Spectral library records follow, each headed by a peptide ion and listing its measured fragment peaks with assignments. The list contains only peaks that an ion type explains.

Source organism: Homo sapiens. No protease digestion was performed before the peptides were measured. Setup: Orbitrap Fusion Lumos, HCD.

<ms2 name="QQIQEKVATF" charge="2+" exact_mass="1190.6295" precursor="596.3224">
<mz>120.081 145.097 155.082 166.086 173.092 239.114 240.098 242.150 249.124 257.124 258.109 267.134 352.199 353.181 370.209 418.734 419.230 454.255 480.257 481.238 565.336 587.318 609.300 610.284 676.369 694.377 737.395 804.424 805.414 822.435 837.449 935.520</mz>
<int>44 11 13 71 23 25 54 22 10 31 16 65 12 27 18 12 12 12 17 13 19 100 20 20 14 27 20 20 24 37 35 30</int>
<annotation>"imm. F" "int. AT-28" "int. AT-18" "y1" "int. AT" "b2-18" "b2-17" "int. QI" "y2-18" "b2" "int. QE" "y2" "b3-18" "b3-17" "b3" "b7-18(2+)" "y4-18" "b8-18(2+)" "b4-18" "b4-17" "y5" "prec-18(2+)" "b5-18" "b5-17" "y6-18" "y6" "b6-18" "y7-18" "y7-17" "y7" "b7-17" "y8"</annotation>
</ms2>
Reliability: 0.99